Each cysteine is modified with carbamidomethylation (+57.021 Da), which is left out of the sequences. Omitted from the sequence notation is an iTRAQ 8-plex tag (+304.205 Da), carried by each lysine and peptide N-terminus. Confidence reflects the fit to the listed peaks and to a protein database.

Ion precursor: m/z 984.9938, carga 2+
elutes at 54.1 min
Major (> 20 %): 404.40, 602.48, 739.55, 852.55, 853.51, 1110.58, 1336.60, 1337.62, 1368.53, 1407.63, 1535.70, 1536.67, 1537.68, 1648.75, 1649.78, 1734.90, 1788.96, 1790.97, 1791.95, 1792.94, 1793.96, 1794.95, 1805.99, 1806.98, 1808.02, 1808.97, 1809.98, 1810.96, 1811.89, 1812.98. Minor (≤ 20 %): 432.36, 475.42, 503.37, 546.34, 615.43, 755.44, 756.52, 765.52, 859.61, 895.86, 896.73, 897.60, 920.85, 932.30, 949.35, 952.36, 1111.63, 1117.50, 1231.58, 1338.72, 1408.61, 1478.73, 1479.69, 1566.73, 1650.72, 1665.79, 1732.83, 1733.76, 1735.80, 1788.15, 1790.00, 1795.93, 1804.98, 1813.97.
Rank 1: unassigned
Measured neutral mass: 1967.973 Da

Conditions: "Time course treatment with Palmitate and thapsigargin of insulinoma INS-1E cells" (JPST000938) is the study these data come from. Derived from Rattus rattus. The sample: material: INS-1E insulinoma cells; strain: INS-1E. Proteins were cut into peptides with trypsin. Acquisition: CID on LTQ Orbitrap Velos. Fragment m/z values are accurate only to about 0.5.